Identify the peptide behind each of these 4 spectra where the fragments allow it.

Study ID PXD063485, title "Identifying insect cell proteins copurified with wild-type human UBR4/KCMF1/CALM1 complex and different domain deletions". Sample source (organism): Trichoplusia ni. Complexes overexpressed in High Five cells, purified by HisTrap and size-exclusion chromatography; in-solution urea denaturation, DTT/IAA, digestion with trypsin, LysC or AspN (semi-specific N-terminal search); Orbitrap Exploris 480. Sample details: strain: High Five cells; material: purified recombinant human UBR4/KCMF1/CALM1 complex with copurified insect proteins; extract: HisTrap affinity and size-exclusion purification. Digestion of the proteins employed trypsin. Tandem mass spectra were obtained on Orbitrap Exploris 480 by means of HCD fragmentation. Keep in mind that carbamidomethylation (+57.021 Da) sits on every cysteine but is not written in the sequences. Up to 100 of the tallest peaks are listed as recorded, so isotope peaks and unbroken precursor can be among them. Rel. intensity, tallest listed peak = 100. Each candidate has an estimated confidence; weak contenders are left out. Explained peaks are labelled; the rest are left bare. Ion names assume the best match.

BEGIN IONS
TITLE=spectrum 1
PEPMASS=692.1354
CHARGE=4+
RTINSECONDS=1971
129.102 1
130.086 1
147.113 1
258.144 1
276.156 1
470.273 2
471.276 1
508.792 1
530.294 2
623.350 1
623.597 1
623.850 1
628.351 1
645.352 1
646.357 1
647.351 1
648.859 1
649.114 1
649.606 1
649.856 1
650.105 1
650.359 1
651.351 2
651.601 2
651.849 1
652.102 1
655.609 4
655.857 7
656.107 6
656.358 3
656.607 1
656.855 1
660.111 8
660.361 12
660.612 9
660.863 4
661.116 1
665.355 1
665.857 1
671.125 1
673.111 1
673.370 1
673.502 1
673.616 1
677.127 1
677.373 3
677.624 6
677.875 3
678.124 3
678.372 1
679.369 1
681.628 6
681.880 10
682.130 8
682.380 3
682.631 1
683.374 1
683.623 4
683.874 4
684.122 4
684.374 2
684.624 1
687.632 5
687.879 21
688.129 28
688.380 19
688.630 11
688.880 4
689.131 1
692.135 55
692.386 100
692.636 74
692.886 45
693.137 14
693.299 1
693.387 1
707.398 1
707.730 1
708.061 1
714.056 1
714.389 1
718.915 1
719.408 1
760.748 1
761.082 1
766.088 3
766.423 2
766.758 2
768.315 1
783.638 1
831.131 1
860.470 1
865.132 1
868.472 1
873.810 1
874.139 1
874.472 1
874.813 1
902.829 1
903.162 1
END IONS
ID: unidentified

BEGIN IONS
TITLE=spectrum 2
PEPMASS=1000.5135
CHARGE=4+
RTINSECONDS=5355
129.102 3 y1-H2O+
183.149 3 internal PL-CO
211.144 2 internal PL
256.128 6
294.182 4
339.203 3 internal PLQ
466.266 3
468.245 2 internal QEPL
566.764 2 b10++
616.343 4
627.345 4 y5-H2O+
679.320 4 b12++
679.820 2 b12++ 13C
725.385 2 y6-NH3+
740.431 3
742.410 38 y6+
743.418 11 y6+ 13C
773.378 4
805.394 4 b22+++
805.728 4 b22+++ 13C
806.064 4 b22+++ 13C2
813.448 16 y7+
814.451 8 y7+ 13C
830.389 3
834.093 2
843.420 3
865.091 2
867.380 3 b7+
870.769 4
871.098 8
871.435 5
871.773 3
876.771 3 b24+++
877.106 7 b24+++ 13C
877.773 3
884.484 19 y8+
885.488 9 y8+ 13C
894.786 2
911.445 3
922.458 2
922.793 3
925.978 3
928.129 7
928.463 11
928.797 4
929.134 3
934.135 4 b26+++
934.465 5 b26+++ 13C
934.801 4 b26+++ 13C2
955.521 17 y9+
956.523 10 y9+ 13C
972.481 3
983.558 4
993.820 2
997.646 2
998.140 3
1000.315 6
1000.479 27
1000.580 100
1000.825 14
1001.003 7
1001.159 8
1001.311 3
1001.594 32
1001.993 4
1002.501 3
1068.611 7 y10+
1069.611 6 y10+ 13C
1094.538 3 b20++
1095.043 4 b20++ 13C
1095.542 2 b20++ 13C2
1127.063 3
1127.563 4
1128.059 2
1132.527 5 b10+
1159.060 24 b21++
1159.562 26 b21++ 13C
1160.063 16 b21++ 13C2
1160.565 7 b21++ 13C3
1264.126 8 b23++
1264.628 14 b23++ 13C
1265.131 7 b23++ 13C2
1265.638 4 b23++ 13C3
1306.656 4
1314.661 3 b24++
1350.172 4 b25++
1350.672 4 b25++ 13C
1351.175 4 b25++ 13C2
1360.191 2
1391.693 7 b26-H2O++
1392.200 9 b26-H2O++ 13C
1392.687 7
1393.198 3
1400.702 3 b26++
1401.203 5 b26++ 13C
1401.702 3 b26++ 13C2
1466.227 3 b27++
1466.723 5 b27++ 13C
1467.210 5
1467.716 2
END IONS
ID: YTANM[+15.9949]RNPPAPQPAVHIQGQEPLTATMLAAAPLQEQK, near certain, 99%
Precursor mass error: +2.7 ppm
Matched intensity: 52%
Taxon: Trichoplusia ni

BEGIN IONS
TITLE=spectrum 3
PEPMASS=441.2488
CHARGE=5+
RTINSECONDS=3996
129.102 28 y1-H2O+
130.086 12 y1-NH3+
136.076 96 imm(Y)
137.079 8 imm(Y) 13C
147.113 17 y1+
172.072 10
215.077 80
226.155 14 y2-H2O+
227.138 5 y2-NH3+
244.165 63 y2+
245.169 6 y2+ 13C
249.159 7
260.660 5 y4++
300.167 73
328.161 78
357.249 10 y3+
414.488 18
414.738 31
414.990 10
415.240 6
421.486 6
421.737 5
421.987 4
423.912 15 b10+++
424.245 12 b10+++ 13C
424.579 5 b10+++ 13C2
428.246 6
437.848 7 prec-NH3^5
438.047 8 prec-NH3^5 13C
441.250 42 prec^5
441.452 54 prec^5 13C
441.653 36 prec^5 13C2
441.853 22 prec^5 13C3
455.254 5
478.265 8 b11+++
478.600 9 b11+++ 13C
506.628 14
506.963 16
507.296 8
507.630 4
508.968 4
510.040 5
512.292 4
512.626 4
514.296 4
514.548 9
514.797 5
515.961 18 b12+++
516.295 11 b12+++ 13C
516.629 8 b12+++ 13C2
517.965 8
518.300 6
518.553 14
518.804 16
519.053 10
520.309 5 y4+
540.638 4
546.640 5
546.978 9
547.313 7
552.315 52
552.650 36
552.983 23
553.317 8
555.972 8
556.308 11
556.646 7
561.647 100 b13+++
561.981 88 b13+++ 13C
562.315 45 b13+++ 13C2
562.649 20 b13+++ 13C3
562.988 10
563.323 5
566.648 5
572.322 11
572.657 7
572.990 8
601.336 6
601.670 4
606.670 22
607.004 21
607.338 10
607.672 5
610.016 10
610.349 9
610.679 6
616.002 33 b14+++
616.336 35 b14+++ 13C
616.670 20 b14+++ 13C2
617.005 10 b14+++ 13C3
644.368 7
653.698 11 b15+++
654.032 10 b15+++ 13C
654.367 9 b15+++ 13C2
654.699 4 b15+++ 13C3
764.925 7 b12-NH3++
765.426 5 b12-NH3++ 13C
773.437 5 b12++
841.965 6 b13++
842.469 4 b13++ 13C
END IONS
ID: MQRTIVIRRDYLHYLPK, likely, 80%

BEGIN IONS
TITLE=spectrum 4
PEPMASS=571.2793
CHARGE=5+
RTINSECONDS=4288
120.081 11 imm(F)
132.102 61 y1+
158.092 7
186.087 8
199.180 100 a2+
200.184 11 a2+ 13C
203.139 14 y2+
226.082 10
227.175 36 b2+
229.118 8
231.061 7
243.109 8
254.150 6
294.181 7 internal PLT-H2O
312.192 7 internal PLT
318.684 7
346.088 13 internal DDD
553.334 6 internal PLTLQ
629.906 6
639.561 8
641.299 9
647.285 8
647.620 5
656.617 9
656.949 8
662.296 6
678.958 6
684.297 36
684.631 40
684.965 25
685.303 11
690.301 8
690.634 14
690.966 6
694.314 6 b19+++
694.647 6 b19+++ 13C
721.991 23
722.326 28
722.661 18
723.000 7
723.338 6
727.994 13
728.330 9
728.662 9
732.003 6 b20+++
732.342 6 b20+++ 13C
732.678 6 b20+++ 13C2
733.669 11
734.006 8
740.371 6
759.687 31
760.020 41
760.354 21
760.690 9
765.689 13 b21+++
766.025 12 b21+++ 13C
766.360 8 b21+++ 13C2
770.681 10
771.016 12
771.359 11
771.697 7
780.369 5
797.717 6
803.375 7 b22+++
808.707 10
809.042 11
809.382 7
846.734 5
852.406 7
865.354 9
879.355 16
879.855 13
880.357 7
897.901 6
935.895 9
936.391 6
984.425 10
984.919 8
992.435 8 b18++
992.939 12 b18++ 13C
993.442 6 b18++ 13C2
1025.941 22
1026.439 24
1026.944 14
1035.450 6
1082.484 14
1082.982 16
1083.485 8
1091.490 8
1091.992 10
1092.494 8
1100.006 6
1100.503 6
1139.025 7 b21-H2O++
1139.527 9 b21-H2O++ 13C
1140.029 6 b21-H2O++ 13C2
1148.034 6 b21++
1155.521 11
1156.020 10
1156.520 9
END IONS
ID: ILDDDFTTHNGHGATHNHPLTLQNAI, very likely, 90%
Precursor mass error: -1.3 ppm
Matched intensity: 31%
Taxon: Trichoplusia ni